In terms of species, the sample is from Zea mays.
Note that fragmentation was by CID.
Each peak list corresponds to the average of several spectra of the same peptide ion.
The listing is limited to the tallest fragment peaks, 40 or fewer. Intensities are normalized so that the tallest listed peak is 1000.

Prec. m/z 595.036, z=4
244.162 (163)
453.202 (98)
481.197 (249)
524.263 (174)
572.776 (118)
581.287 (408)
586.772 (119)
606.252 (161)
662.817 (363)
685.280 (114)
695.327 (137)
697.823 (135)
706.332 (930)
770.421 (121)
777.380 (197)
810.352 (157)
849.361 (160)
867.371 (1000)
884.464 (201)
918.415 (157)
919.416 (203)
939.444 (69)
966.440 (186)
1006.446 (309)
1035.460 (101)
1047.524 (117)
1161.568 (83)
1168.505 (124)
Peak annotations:
* 867.371 = b(8)
* 706.332 = y(11) 2+
* 581.287 = y(9) 2+
* 662.817 = y(10) 2+
* 481.197 = b(4)
* 884.464 = y(7)
* 966.440 = b(9)
* 524.263 = y(8) 2+
* 244.162 = y(2)
* 849.361 = b(8)-H2O
* 810.352 = b(7)
* 695.327 = b(6)
* 697.823 = y(11)-NH3 2+
* 770.421 = y(6)
* 572.776 = y(9)-NH3 2+
* 1047.524 = y(8)
* 1035.460 = b(10)-H2O
* 453.202 = a(4)
* 1161.568 = y(9)
Likeliest peptide: DEVHLTDGVSYNYNC[+57.0215]RPIPK (secure, 99%)
Molecular formula: C103H157N29O34S
Monoisotopic mass: 2376.1168 Da
Matched intensity: 77%
Order not fixed by the main ion series: D1-H4, L5-T6, C15-I18, P19-K20